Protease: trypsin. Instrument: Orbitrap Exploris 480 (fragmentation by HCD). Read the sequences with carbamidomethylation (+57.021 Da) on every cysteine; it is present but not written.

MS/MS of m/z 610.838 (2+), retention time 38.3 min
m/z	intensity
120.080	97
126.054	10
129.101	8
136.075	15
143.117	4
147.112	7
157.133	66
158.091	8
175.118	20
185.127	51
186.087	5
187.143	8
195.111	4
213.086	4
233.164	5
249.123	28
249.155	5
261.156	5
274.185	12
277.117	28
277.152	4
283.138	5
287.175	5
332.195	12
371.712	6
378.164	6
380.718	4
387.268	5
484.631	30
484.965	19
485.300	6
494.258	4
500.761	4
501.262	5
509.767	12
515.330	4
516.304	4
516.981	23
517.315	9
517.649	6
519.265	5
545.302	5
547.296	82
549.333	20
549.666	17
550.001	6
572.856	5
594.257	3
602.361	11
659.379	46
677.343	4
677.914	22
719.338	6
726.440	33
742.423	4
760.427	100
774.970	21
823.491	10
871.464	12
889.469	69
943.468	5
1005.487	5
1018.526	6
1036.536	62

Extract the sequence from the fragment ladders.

Charge 2+ and m/z 610.838 put the neutral mass of the precursor at 1219.661 Da.

y ladder, starting at 19.018 for water plus a proton, read from the C-terminus:
y1 175.118: +156.100 = R
y2 274.185: +99.067 = V
y3 387.268: +113.083 = L/I
y4 515.330: +128.062 = Q
y5 602.361: +87.031 = S
y6 659.379: +57.018 = G
y7 760.427: +101.048 = T
y8 889.469: +129.042 = E
y9 1036.536: +147.067 = F
Gap between the last y ion and the whole peptide (MH+): 184.13 = a gap that could be A + L/I

b fragments, read from the N-terminus, starting with one proton (1.007):
b2 185.127: +184.120 = a gap that could be A + L/I
b3 332.195: +147.068 = F

That gives <gap 184.120>FETGSQLVR; these steps do not settle the rest. L is written for L/I.

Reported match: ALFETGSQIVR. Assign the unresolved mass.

184.120 Da is AL, whose residues add up to 184.121.
Peptide mass: 1219.656 Da (calculated).

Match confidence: 99%
Annotation: 120.080 = F immonium; 157.133 = a2; 158.091 = y1-NH3; 175.118 = y1; 185.127 = b2; 233.164 = int. LF-CO; 249.123 = int. FE-CO; 261.156 = int. LF; 274.185 = y2; 277.117 = int. FE; 332.195 = b3; 371.712 = y7-H2O^2; 378.164 = int. FET; 380.718 = y7^2; 387.268 = y3; 509.767 = y9-H2O^2; 515.330 = y4; 602.361 = y5; 659.379 = y6; 742.423 = y7-H2O; 760.427 = y7; 871.464 = y8-H2O; 889.469 = y8; 1018.526 = y9-H2O; 1036.536 = y9